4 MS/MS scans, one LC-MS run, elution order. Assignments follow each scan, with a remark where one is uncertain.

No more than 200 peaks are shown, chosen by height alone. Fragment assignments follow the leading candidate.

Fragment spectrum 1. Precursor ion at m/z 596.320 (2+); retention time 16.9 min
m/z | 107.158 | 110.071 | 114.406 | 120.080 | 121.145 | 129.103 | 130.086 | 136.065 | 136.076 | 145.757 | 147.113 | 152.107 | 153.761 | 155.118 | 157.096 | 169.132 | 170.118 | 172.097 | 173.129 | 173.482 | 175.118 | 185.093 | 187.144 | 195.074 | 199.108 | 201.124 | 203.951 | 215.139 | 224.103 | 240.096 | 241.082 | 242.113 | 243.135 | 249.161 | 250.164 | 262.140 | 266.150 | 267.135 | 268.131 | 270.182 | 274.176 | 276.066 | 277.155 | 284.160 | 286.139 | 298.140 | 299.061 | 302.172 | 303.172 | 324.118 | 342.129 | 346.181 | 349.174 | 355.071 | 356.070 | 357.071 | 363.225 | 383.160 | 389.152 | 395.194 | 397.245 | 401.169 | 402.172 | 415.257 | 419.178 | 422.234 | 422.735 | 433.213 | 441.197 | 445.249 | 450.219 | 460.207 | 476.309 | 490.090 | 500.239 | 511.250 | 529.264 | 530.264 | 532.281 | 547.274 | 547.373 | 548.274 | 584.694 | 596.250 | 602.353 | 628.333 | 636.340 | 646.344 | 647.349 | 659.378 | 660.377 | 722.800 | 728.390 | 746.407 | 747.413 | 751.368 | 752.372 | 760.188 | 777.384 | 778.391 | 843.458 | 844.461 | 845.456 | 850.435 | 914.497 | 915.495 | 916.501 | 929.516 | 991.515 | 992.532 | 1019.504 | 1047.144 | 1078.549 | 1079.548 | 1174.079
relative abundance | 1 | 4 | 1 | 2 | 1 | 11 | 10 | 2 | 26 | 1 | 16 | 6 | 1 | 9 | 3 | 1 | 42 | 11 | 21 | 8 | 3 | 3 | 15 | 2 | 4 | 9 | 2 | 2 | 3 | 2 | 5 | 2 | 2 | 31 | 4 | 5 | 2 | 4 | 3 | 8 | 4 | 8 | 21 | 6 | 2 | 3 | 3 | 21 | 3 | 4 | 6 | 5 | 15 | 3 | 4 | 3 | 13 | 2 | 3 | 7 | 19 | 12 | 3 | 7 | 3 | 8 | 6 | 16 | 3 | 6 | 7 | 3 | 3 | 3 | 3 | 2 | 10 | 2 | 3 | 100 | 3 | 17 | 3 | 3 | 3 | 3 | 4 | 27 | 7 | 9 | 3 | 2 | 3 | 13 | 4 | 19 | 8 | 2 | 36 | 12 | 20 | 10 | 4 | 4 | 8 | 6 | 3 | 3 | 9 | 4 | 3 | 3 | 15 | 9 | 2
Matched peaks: 547.27: y5, 777.38: y7, 646.34: y6, 173.13: a2, 302.17: int SK[hydroxyisobutyryl], 843.46: b7, 397.25: b3-H2O, 548.27: y5 M+1, 433.21: int SK[hydroxyisobutyryl]M, 147.11: y1, 349.17: y3, 1078.55: y9, 401.17: int PTSD, 778.39: y7 M+1, 129.10: y1-H2O, 130.09: y1-NH3, 844.46: b7 M+1, 529.26: b4-NH3, 201.12: b2, 1079.55: y9 M+1, 991.52: y8, 422.23: b7^2, 450.22: y4, 647.35: y6 M+1, 415.26: b3, 284.16: int SK[hydroxyisobutyryl]-H2O, 422.74: b7^2 M+1, 445.25: int K[hydroxyisobutyryl]MV, 262.14: y2, 346.18: int K[hydroxyisobutyryl]M, 274.18: int SK[hydroxyisobutyryl]-CO, 199.11: int PT, 268.13: int PTS-H2O, 402.17: int PTSD M+1, 532.28: int SK[hydroxyisobutyryl]MV, 628.33: b5-NH3, 286.14: int PTS, 530.26: b4-NH3 M+1
What it could be:
* ISK[hydroxyisobutyryl]MVPTSDK [highly likely, 90%]

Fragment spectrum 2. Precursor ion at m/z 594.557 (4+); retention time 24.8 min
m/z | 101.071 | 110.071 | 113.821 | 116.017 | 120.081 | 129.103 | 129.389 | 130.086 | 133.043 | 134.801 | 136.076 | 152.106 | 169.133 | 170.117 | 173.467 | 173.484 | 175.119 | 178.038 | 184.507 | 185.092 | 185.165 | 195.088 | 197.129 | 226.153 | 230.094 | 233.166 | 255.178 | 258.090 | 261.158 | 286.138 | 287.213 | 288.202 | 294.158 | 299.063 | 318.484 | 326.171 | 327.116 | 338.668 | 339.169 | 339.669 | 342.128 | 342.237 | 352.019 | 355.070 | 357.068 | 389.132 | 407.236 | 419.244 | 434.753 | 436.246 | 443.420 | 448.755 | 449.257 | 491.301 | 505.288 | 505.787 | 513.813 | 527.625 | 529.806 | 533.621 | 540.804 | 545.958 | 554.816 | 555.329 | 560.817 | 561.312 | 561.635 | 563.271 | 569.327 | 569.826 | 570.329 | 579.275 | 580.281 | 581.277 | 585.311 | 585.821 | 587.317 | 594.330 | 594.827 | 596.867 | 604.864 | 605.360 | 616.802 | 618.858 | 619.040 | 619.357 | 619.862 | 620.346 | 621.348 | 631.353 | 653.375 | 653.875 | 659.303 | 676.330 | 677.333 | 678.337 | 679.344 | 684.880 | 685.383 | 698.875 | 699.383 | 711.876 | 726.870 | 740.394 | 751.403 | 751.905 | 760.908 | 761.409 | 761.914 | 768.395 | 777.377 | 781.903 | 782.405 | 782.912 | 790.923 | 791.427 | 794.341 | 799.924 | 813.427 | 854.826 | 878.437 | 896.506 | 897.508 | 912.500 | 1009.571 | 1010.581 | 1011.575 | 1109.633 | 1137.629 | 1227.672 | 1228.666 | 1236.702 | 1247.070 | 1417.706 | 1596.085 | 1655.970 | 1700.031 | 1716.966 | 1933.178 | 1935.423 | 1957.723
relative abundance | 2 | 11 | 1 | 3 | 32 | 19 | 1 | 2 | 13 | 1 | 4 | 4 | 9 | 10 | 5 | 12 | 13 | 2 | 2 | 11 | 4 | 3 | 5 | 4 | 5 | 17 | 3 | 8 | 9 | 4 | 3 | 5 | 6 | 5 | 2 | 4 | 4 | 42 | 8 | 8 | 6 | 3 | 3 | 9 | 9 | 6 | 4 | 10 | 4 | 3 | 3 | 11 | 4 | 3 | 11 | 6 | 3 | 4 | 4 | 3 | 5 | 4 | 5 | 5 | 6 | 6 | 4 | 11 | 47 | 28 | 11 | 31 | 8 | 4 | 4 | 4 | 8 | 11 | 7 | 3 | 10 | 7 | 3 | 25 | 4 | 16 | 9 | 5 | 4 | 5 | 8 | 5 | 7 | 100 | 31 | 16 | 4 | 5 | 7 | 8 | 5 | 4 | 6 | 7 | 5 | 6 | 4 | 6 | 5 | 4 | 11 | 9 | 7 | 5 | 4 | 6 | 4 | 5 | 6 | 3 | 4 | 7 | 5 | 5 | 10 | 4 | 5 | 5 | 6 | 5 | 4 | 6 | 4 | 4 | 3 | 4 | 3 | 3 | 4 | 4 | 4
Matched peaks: 676.33: y5, 569.33: b9^2, 338.67: y5^2, 579.28: y4, 677.33: y5 M+1, 569.83: b9^2 M+1, 618.86: b10^2, 678.34: y5 M+2, 619.36: b10^2 M+1, 175.12: y1, 133.04: Imm-C(cam), 110.07: Imm-H, 570.33: b9^2 M+2, 505.29: b8^2, 777.38: y6, 448.76: b7^2, 1009.57: b8, 419.24: y3, 169.13: int PV-CO, 619.86: b10^2 M+2, 698.88: b11^2, 258.09: int PC[Carbamidomethyl], 339.17: y5^2 M+1, 580.28: y4 M+1, 740.39: b12-H2O^2, 659.30: y5-NH3, 896.51: b7, 505.79: b8^2 M+1, 389.13: int PC[Carbamidomethyl]M, 791.43: b13-H2O^2 M+1, 1236.70: b10, 1137.63: b9, 560.82: b9-NH3^2, 230.09: int PC[Carbamidomethyl]-CO, 288.20: y2, 799.92: b13^2, 897.51: b7 M+1, 197.13: int PV, 679.34: y5 M+3, 878.44: y7, 1010.58: b8 M+1, 790.92: b13-H2O^2, 449.26: b7^2 M+1, 226.15: b2, 136.08: Imm-Y, 533.62: b13^3, 101.07: Imm-Q
What it could be:
* KPVGK[hydroxyisobutyryl]YHIQVC[Carbamidomethyl]TTTPC[Carbamidomethyl]MLR [more likely than not, 80%]

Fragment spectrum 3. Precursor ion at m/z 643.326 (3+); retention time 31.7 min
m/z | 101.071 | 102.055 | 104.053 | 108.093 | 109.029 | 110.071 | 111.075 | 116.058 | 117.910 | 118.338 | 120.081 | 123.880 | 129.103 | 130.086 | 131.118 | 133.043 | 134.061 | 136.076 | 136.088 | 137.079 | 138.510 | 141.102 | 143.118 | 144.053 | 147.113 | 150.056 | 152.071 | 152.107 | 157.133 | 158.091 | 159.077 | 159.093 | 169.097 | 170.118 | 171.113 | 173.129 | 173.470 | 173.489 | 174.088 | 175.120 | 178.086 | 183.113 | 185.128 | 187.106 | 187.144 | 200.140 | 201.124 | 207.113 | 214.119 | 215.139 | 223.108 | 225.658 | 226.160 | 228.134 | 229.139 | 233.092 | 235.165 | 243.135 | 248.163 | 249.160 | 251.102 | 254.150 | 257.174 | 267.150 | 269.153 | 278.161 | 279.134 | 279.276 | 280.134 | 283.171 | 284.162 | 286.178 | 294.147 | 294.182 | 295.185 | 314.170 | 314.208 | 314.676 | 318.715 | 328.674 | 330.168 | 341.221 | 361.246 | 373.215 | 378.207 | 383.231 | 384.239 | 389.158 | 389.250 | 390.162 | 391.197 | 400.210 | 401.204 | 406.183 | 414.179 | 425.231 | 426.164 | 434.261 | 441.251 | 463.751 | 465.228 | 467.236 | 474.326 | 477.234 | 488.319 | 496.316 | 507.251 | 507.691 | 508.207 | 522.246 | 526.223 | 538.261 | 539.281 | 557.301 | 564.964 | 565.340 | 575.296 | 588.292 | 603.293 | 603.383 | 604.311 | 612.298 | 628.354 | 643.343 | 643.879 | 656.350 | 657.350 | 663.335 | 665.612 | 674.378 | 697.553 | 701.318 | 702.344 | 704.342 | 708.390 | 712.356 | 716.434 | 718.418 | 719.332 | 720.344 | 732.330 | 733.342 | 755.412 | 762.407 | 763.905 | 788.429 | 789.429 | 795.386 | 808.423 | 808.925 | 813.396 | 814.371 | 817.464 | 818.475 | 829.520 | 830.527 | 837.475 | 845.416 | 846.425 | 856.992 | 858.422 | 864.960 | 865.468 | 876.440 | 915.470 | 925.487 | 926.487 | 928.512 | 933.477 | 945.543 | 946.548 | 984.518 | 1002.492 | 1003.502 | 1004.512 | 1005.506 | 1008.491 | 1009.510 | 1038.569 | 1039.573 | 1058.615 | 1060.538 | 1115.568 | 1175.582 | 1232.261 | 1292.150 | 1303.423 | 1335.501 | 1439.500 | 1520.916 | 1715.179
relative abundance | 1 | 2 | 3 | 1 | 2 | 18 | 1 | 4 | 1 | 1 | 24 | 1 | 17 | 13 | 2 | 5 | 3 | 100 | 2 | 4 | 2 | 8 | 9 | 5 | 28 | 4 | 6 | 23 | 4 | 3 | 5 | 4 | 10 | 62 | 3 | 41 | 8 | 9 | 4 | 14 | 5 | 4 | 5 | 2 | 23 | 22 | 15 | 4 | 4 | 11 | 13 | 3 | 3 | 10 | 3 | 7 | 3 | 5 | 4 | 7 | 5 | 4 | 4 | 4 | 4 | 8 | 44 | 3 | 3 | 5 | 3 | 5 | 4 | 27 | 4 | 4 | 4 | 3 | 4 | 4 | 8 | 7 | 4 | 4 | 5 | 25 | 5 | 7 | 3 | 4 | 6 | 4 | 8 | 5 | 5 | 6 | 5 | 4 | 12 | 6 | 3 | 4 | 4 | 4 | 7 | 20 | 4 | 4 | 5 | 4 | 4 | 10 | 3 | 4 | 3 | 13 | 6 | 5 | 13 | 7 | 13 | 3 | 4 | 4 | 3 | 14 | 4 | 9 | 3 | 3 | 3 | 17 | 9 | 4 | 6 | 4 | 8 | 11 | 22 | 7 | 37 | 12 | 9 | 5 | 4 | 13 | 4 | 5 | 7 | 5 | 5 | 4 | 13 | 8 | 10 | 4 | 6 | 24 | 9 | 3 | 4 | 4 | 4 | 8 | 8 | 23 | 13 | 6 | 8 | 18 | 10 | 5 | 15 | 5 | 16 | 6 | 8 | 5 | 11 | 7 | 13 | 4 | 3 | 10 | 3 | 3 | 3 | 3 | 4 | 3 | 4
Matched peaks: 136.08: Imm-Y, 120.08: Imm-F, 110.07: Imm-H, 701.32: y5, 1002.49: y7, 175.12: y1, 215.14: a2, 538.26: y4, 915.47: y6, 391.20: y3, 463.75: b8^2, 813.40: b7, 243.14: b2, 795.39: b7-H2O, 1003.50: y7 M+1, 137.08: Imm-Y M+1, 507.25: b9^2, 1115.57: y8, 158.09: y1-NH3, 102.06: Imm-E, 101.07: Imm-Q, 111.08: Imm-H M+1
What it could be:
* LEGFHTQISK[hydroxyisobutyryl]YFSER [more likely than not, 75%]

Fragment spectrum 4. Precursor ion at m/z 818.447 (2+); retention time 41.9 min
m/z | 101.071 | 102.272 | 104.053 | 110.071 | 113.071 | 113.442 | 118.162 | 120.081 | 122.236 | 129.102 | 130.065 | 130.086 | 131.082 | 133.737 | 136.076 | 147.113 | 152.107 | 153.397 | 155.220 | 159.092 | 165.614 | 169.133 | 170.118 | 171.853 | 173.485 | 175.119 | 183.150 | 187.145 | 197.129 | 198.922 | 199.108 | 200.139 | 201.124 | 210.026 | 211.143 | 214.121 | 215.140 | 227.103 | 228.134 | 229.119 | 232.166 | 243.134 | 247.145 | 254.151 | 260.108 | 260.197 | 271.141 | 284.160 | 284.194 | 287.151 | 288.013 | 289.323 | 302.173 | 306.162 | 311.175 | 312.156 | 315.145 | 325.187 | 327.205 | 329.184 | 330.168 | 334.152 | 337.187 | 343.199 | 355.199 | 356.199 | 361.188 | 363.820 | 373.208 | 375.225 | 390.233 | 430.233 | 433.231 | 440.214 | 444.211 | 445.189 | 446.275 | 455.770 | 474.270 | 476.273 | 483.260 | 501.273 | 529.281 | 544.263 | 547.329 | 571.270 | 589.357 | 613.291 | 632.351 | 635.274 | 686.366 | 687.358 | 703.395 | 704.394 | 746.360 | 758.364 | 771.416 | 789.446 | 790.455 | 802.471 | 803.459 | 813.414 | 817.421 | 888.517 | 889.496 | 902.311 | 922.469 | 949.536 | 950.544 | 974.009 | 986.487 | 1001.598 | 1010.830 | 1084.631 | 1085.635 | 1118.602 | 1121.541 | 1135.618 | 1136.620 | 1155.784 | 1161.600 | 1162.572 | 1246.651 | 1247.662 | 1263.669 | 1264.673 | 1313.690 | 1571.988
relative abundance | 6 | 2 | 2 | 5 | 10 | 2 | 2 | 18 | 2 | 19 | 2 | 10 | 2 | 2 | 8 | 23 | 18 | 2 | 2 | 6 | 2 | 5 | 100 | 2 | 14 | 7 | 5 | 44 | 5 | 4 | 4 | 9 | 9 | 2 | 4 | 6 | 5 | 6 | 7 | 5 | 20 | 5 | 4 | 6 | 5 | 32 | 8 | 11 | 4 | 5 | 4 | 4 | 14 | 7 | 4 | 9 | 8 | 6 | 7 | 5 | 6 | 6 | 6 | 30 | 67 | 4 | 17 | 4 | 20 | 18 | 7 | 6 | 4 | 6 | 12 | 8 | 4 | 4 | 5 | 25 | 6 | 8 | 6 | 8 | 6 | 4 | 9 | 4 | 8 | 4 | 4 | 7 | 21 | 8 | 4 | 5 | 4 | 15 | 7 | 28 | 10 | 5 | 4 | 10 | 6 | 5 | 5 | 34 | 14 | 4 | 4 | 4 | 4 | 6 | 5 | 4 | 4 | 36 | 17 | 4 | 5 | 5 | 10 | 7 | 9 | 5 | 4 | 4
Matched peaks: 355.20: b3-H2O, 1135.62: y9, 949.54: y8, 260.20: y2, 343.20: y6-H2O^2, 802.47: y7, 476.27: y4, 147.11: y1, 703.40: y6, 373.21: b3, 129.10: y1-H2O, 375.23: y3, 120.08: Imm-F, 1136.62: y9 M+1, 361.19: int FVN, 950.54: y8 M+1, 444.21: int NITD, 130.09: y1-NH3, 1246.65: y10-NH3, 312.16: int ITD-H2O, 589.36: y5, 1263.67: y10, 501.27: b4, 704.39: y6 M+1, 632.35: y10^2, 687.36: b5, 1247.66: y10-NH3 M+1, 327.21: int VNI, 430.23: int SK[hydroxyisobutyryl]Q, 330.17: int ITD, 483.26: b4-H2O, 159.09: Imm-W, 529.28: int K[hydroxyisobutyryl]QW, 101.07: Imm-Q, 1264.67: y10 M+1, 474.27: int FVNI, 329.18: int NIT, 686.37: y6-NH3, 311.18: int NIT-H2O, 1118.60: y9-NH3, 356.20: b3-H2O M+1, 131.08: a2
What it could be:
* ASK[hydroxyisobutyryl]QWFVNITDIK [highly likely, 90%]

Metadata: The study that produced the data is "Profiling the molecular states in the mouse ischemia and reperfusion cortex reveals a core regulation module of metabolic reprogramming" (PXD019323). Derived from Mus musculus. The digest was prepared with trypsin. The measurements used Q Exactive Plus as the mass spectrometer and HCD for fragmentation.